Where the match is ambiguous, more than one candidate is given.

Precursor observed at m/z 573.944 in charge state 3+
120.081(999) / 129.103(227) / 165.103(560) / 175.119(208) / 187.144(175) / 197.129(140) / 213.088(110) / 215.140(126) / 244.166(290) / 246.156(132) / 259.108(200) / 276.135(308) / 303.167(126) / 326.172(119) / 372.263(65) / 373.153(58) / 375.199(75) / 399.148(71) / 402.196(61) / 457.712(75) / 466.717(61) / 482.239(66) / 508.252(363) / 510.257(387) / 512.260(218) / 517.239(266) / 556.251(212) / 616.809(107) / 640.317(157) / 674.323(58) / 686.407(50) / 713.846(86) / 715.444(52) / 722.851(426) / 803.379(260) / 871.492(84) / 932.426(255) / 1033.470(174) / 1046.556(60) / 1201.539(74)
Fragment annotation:
244.166 y2+ +PK
372.263 y3+ +K
715.444 y7+
1046.556 y10+ +SDE
616.809 y12++ +GE
674.323 y13++ +D
722.851 y14++ +P
482.239 y14+++
276.135 b2+ +FQ
129.103 y1-H2O+
713.846 y14-H2O++
259.108 b2-NH3+
120.081 Imm-F
Best hit: FQPDGESDESGAKKPK
Conf.: high
PTMs: none
Molecular formula: C73H114N20O28
Theoretical neutral mass: 1718.8111 Da
Intensity explained: 39%
Bond coverage: 7 of 15
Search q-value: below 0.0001
Protein match: Pumilio homolog 3 (Pum3, Q8BKS9)
Residues: 93-108
Precursor neutral mass: 1718.810 Da
Order not shown by the fragments: F1-Q2, G5-E6, S7-E9, S10-K13, P15-K16

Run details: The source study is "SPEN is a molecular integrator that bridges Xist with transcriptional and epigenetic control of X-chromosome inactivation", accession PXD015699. Organism(s): Mus musculus. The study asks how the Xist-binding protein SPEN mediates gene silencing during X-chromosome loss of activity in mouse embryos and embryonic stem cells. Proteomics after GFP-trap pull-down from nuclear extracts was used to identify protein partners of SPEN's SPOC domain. Recorded for this sample: material: nuclear extract; extract: GFP-trap immunoprecipitate. Proteolysis: trypsin. Recorded with HCD fragmentation (instrument: Q Exactive HF-X).